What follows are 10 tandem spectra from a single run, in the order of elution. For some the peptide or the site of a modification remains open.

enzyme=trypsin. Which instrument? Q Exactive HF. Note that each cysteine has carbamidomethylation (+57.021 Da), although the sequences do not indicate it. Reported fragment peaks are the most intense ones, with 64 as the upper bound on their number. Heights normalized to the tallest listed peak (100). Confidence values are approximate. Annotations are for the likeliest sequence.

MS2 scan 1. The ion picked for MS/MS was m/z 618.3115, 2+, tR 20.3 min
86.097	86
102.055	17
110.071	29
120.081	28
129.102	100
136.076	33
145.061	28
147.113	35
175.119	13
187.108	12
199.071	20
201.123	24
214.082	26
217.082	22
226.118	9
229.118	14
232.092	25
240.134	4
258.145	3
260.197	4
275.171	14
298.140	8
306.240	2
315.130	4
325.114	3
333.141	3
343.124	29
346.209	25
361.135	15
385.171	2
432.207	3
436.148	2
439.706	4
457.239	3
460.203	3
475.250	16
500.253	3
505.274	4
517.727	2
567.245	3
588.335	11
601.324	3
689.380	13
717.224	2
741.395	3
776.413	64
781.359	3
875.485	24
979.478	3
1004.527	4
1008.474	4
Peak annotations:
y1+ 147.11
y3+ 275.17
y4+ 346.21
y5+ 475.25
y6+ 588.34
y7+ 689.38
y8+ 776.41
y9+ 875.49
y10+ 1004.53
b2+ 145.06
b3+ 232.09
b4+ 361.14
b5+ 460.20
y1-H2O+ 129.10
y2-NH3+ 201.12
y3-NH3+ 258.15
y5-H2O+ 457.24
b3-H2O+ 214.08
b4-H2O+ 343.12
a4+ 333.14
a5+ 432.21
int. VS 187.11
int. SE-H2O 199.07
int. SE 217.08
int. EV 229.12
imm. L/I 86.10
imm. E 102.06
Best candidate: SGSEVSTLEAGAK
Posterior probability: 0.99
Chemical formula: C50H86N14O22
Theoretical neutral mass: 1234.6041 Da
Share of listed intensity explained: 78%
Stretches of unproven order: S1-G2, G11-A12

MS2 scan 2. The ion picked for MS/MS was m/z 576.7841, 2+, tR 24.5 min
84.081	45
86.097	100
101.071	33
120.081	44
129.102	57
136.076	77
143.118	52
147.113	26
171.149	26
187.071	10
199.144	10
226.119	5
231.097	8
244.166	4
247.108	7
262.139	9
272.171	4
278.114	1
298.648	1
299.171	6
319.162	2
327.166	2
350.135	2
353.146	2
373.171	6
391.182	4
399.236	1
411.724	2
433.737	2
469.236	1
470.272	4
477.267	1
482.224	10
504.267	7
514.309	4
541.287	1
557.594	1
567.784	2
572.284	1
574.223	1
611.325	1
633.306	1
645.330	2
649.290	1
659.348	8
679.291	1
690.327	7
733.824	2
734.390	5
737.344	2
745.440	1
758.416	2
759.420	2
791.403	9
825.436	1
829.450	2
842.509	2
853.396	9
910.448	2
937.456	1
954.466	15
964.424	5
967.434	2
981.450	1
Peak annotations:
y1+ 147.11
y2+ 262.14
y3+ 391.18
y4+ 504.27
y5+ 633.31
y6+ 690.33
y7+ 853.40
y8+ 981.45
b3+ 299.17
y1-H2O+ 129.10
y3-H2O+ 373.17
y8-NH3+ 964.42
y8-H2O++ 482.22
a2+ 143.12
int. GE 187.07
int. YGE 350.14
imm. K-NH3 84.08
imm. L/I 86.10
imm. Q 101.07
imm. Y 136.08
Best candidate: GIQYGELEDK via the M+1 peak
Posterior probability: 0.50
Competing matches: GIQYGEIEDK via the M+1 peak 0.50

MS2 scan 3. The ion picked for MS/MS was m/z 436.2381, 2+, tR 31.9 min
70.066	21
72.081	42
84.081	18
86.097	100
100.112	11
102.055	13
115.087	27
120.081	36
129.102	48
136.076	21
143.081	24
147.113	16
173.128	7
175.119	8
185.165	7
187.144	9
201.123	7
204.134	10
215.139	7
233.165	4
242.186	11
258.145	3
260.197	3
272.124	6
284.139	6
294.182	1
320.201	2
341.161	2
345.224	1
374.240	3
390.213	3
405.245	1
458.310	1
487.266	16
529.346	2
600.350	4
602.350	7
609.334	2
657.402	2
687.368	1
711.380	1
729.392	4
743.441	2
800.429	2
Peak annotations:
y1+ 147.11
y2+ 204.13
y3+ 390.21
y4+ 487.27
y5+ 600.35
y6+ 729.39
y7+ 800.43
b2+ 143.08
b3+ 272.12
y1-H2O+ 129.10
y6-H2O+ 711.38
a2+ 115.09
int. PW 284.14
int. PWG 341.16
imm. P 70.07
imm. K-NH3 84.08
imm. L/I 86.10
imm. E 102.06
Best candidate: AAELPWGK
Posterior probability: 0.99
Chemical formula: C41H62N10O11
Theoretical neutral mass: 870.4600 Da
Share of listed intensity explained: 62%
Stretches of unproven order: none

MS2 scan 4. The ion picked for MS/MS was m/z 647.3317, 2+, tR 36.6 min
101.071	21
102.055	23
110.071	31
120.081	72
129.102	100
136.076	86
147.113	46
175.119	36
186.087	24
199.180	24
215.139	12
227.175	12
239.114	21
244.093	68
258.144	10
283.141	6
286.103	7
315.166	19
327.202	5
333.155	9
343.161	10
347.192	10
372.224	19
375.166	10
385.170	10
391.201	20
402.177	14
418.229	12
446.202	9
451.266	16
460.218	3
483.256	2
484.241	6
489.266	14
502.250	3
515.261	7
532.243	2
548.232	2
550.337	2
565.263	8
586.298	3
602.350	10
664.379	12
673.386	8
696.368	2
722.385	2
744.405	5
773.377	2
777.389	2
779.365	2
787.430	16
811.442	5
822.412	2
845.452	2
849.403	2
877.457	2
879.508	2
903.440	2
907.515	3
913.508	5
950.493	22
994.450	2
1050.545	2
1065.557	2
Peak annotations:
y1+ 147.11
y3+ 347.19
y4+ 418.23
y5+ 489.27
y6+ 602.35
y7+ 673.39
y8+ 787.43
y9+ 950.49
b3+ 244.09
b4+ 343.16
y1-H2O+ 129.10
a2+ 101.07
a4+ 315.17
int. ALAA 327.20
imm. E 102.06
imm. Y 136.08
Best candidate: AGDVYNALAAEAK via the M+1 peak
Posterior probability: 0.98
Chemical formula: C56H89N15O20
Theoretical neutral mass: 1291.6408 Da
Share of listed intensity explained: 51%
Stretches of unproven order: A1-D3, E11-A12

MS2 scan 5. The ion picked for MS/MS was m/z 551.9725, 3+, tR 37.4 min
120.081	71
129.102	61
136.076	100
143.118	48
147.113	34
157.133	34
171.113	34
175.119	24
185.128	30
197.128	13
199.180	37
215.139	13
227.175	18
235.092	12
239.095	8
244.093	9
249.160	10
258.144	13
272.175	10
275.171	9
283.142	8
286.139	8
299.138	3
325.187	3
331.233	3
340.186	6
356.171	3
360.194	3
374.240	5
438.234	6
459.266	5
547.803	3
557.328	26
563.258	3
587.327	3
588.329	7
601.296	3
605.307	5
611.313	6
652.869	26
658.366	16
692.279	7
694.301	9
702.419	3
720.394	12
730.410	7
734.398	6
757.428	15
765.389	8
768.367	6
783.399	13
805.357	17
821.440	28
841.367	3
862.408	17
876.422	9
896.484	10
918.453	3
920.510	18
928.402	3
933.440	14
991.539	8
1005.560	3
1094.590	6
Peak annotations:
y1+ 175.12
y5+ 587.33
y6+ 658.37
y7+ 757.43
b5+ 611.31
b7+ 783.40
b8+ 896.48
b7-H2O+ 765.39
y5+ isotope 588.33
Best candidate: RPELDATIVANNIAR via the M+1 peak
Posterior probability: 0.80

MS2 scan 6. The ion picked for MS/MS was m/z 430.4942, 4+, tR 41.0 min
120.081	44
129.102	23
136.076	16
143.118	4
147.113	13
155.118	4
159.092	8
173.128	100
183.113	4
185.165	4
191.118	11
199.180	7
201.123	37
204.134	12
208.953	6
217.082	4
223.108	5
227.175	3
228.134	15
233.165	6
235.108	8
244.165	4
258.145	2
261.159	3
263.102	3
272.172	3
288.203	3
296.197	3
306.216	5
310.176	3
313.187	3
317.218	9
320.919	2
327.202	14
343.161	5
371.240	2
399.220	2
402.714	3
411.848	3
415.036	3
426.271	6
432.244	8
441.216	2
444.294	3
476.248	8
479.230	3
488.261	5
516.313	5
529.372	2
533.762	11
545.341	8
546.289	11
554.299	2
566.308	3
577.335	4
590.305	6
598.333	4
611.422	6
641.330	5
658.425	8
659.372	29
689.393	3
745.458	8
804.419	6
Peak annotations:
y5+ 689.39
y6+ 804.42
y6++ 402.71
y7++ 476.25
y8++ 533.76
y9++ 590.31
b2+ 228.13
b3+ 327.20
b4+ 426.27
b3-NH3+ 310.18
int. NVV 313.19
imm. F 120.08
Best candidate: INVVILDFDEEKKR via the M+1 peak
Posterior probability: 0.99
Chemical formula: C77H128N20O24
Theoretical neutral mass: 1716.9410 Da
Share of listed intensity explained: 21%
Stretches of unproven order: I1-N2, E10-R14

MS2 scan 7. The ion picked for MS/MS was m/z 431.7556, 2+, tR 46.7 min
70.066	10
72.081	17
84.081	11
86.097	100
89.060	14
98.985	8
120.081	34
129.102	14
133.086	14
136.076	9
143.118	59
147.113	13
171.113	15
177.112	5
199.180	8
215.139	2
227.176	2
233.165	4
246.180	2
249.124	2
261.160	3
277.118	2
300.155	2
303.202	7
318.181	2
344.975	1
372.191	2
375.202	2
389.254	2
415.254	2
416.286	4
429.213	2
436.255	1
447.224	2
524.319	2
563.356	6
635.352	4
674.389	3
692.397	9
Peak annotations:
y1+ 147.11
y2+ 246.18
y3+ 303.20
y4+ 416.29
y5+ 563.36
y6+ 692.40
b2+ 171.11
b3+ 300.16
b4+ 447.22
y1-H2O+ 129.10
y6-H2O+ 674.39
b4-H2O+ 429.21
a2+ 143.12
int. FL-CO 233.17
int. EF-CO 249.12
int. FL 261.16
int. EF 277.12
int. FLG 318.18
imm. V 72.08
imm. K-NH3 84.08
imm. L/I 86.10
imm. F 120.08
Best candidate: GLEFLGVK
Posterior probability: 0.99
Chemical formula: C41H67N9O11
Theoretical neutral mass: 861.4960 Da
Share of listed intensity explained: 78%
Stretches of unproven order: G1-L2

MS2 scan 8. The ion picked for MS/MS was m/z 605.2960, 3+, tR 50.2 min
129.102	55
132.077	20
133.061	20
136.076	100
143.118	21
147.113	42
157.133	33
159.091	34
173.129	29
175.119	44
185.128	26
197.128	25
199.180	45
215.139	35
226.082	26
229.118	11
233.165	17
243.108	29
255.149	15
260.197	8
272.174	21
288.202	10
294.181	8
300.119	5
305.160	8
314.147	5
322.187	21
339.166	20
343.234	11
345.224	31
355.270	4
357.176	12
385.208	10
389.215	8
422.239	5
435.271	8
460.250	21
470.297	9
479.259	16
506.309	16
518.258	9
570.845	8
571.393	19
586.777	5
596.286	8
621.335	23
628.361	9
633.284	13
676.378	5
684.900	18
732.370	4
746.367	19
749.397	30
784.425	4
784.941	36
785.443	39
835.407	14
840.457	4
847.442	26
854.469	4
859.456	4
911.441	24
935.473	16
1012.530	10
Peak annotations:
y1+ 147.11
y2+ 294.18
y4+ 422.24
y5+ 479.26
y8+ 835.41
b2+ 185.13
b4+ 385.21
y1-H2O+ 129.10
a2+ 157.13
Best candidate: LAAEIM(ox)DAFNNQGGAFK via the M+1 peak
Posterior probability: 0.85
Chemical formula: C79H121N21O26S
Theoretical neutral mass: 1811.8512 Da
Share of listed intensity explained: 17%
Stretches of unproven order: L1-A2, A3-E4, I5-F9, N10-Q12, G14-A15

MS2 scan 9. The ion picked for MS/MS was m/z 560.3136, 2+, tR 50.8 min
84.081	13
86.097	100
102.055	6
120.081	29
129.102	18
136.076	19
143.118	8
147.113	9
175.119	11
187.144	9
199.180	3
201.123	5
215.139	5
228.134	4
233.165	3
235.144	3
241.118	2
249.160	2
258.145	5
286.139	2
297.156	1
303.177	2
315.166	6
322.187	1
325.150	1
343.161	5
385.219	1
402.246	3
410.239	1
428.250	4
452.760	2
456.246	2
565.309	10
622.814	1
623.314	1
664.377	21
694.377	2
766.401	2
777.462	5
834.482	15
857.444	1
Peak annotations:
y1+ 175.12
y2+ 303.18
y3+ 402.25
y4+ 565.31
y5+ 664.38
y6+ 777.46
y7+ 834.48
b3+ 286.14
b4+ 343.16
b5+ 456.25
y3-NH3+ 385.22
b4-H2O+ 325.15
a3+ 258.15
a4+ 315.17
a5+ 428.25
int. VQ 228.13
imm. L/I 86.10
imm. Y 136.08
Best candidate: N(deam)GLGIVYVQR
Posterior probability: 0.98
Chemical formula: C50H82N14O15
Theoretical neutral mass: 1118.6084 Da
Share of listed intensity explained: 63%
Stretches of unproven order: N1-L3

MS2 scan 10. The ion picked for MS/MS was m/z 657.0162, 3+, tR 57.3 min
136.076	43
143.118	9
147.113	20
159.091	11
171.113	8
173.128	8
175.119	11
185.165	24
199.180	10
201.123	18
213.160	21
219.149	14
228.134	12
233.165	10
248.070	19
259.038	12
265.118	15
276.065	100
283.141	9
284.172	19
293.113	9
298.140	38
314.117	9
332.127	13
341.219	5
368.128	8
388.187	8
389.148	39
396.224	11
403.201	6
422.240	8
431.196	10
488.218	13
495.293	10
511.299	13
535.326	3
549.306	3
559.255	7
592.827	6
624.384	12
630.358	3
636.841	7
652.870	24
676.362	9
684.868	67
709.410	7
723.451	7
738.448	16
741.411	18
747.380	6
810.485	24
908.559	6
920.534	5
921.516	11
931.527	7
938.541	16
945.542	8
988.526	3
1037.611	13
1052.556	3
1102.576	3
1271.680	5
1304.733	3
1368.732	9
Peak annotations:
y1+ 147.11
y3+ 341.22
y3++ 171.11
b4+ 403.20
Best candidate: LMASGPRCGLNEINLPPK via the M+2 peak
Posterior probability: 0.25